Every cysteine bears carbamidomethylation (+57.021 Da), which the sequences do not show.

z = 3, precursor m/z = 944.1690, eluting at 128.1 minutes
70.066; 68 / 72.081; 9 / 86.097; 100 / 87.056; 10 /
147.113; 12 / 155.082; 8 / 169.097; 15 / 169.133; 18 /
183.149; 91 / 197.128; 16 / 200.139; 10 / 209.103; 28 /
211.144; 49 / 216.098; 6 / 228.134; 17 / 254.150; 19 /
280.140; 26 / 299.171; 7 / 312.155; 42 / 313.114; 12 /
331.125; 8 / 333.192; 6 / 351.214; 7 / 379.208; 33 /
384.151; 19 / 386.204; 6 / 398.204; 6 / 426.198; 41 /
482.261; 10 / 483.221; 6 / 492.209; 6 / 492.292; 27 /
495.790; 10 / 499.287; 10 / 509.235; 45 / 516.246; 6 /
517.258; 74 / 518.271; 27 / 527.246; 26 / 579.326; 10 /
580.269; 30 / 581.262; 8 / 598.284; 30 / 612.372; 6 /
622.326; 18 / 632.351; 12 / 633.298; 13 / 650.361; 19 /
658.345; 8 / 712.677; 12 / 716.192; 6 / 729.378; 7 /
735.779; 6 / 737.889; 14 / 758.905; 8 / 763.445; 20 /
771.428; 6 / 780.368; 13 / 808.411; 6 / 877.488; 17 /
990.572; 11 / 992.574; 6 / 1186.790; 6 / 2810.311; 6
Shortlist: {"AHAVLSALNIPVDNTAPIPGVFDGQWK": 0.99}
Mods: none
Chemical formula: C130H200N34O37
Calculated mass: 2829.4814 Da
Precursor error: +1.3 ppm
Matched intensity: 82%
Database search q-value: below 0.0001
Protein's organism: Cryptococcus neoformans
Observed mass: 2829.485 Da
Order taken from the database: A1-H2, P11-T15, P17-I18, P19-V21, G24-Q25
Annotation:
70.066; 68 = immonium P / 72.081; 9 = immonium V / 86.097; 100 = immonium L/I / 87.056; 10 = immonium N /
147.113; 12 = y(1)+ / 155.082; 8 = int PG / 169.097; 15 = int AP / 169.133; 18 = int PV-CO /
183.149; 91 = int IP-CO / 197.128; 16 = int PV / 200.139; 10 = int LN-CO / 209.103; 28 = b(2)+ /
211.144; 49 = int IP / 216.098; 6 = int NT / 228.134; 17 = int LN / 254.150; 19 = int PGV /
280.140; 26 = b(3)+ / 299.171; 7 = int ALN / 312.155; 42 = int PVD / 313.114; 12 = int DNT-H2O /
331.125; 8 = int DNT / 333.192; 6 = y(2)+ / 351.214; 7 = a(4)+ / 379.208; 33 = b(4)+ /
384.151; 19 = ? / 386.204; 6 = int SALN / 398.204; 6 = ? / 426.198; 41 = int PVDN /
482.261; 10 = ? / 483.221; 6 = ? / 492.209; 6 = ? / 492.292; 27 = b(5)+ /
495.790; 10 = b(10)++ / 499.287; 10 = ? / 509.235; 45 = ? / 516.246; 6 = int PGVFD /
517.258; 74 = y(9)++ / 518.271; 27 = y(4)+ / 527.246; 26 = int PVDNT / 579.326; 10 = b(6)+ /
580.269; 30 = ? / 581.262; 8 = ? / 598.284; 30 = int PVDNTA / 612.372; 6 = ? /
622.326; 18 = y(11)++ / 632.351; 12 = b(7)-H2O+ / 633.298; 13 = y(5)+ / 650.361; 19 = b(7)+ /
658.345; 8 = ? / 712.677; 12 = ? / 716.192; 6 = ? / 729.378; 7 = ? /
735.779; 6 = ? / 737.889; 14 = ? / 758.905; 8 = b(15)++ / 763.445; 20 = b(8)+ /
771.428; 6 = ? / 780.368; 13 = y(6)+ / 808.411; 6 = ? / 877.488; 17 = b(9)+ /
990.572; 11 = b(10)+ / 992.574; 6 = ? / 1186.790; 6 = ? / 2810.311; 6 = ?

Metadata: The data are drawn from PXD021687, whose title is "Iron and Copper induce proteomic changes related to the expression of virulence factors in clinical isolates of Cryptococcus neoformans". Species of origin: Cryptococcus neoformans VNI. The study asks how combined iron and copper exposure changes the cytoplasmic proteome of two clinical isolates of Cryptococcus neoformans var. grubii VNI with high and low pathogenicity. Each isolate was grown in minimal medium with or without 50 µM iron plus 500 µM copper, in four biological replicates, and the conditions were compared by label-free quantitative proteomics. Cells were broken by bead beating in lysis buffer and the cytoplasmic extract was cleaned on a concentrator gel. Proteins were reduced, alkylated and digested in-gel with trypsin. Label-free nanoLC-MS/MS was run on an EASY-nLC1000 with a Q Exactive HF. Sample conditions: strain: clinical isolate 2807 (VNI); material: cytoplasmic protein extract of yeast cells; medium: minimal medium. Digestion protease: trypsin. What were the spectra measured on? Q Exactive HF.